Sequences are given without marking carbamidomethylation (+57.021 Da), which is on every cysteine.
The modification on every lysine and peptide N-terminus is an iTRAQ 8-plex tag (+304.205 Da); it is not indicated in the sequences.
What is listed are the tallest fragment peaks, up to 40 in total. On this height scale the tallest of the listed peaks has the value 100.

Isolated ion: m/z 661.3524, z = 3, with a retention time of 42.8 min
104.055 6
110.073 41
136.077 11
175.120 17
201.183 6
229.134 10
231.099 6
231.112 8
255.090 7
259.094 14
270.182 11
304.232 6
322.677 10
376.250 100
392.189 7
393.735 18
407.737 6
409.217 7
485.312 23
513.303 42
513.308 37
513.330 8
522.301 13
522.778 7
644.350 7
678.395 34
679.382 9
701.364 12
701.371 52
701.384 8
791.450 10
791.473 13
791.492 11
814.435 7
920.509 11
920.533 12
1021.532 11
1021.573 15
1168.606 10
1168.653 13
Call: AHMGIFTELGVLYAR
Confidence in the match: 99%
Molecular formula: C84[13C]7H144N23[15N]O23S
Calculated mass: 1981.0762 Da
Cleavages seen: 12 of 14
Neutral mass: 1981.035 Da
Order not shown by the fragments: G10-V11, Y13-A14
Interpreted peaks:
104.055 → imm(M)
110.073 → imm(H)
136.077 → imm(Y)
175.120 → y(1)
229.134 → y(2)-NH3
231.099 → internal TE
270.182 → internal LGV
322.677 → b(3)(2+)
376.250 → b(1)
392.189 → y(3)-NH3
407.737 → b(5)(2+)
409.217 → y(3)
485.312 → a(2)
513.308 → b(2)
522.301 → y(4)
522.778 → b(7)-H2O(2+)
644.350 → b(3)
678.395 → y(6)
701.371 → b(4)
791.473 → y(7)
920.509 → y(8)
1021.573 → y(9)
1168.653 → y(10)

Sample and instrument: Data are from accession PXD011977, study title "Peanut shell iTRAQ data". The sample material stems from Arachis hypogaea. Recorded for this sample: run type: fraction series; material: shell; extract: high-pH reversed-phase peptide fraction; itraq channels: mixed treatment conditions. The enzyme used for digestion was trypsin. The mass spectrometer used for acquisition was TripleTOF 5600.